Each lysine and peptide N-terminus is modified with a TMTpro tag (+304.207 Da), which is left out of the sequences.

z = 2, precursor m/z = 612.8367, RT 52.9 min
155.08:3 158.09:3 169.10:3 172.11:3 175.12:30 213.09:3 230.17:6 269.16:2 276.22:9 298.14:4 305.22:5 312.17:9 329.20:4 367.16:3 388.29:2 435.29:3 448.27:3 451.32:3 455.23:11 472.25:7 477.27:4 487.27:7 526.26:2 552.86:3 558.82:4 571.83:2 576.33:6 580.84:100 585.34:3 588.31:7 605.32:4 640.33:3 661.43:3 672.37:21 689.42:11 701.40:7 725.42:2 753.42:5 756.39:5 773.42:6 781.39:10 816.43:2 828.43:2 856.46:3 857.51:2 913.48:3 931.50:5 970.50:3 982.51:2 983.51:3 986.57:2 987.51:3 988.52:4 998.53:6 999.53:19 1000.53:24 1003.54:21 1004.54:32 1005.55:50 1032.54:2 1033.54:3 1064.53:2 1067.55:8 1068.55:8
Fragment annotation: y1 = 175.12; y4 = 472.25; y5 = 585.34; y6 = 672.37; y7 = 773.42; b3 = 640.33; b4 = 753.42; y1-NH3 = 158.09; y4-NH3 = 455.23; y7-NH3 = 756.39; b3-CH4SO = 576.33; b4-CH4SO = 689.42; b6-CH4SO = 857.51; b7-H2O = 1032.54; a4 = 725.42; parent-CH4SO^2 = 580.84; intact tag = 305.22; b7-H2O+i = 1033.54
Peptide call: M(ox)TSLPAER [confident]
Modifications: oxidation on M1; Molecular formula: C45[13C]7H90N12[15N]2O17S; Precursor error: +6.8 ppm; Bond coverage: 5 of 7; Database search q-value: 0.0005; Protein: Glycylpeptide N-tetradecanoyltransferase 1 (Nmt1, O70310); Observed mass: 1223.659 Da; Residues the ladder does not order: P5-E7

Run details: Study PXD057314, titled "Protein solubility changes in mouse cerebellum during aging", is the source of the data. Sample origin: Mus musculus. The peptides result from digestion with trypsin. Note that the data were acquired on Orbitrap Exploris 480 with HCD fragmentation.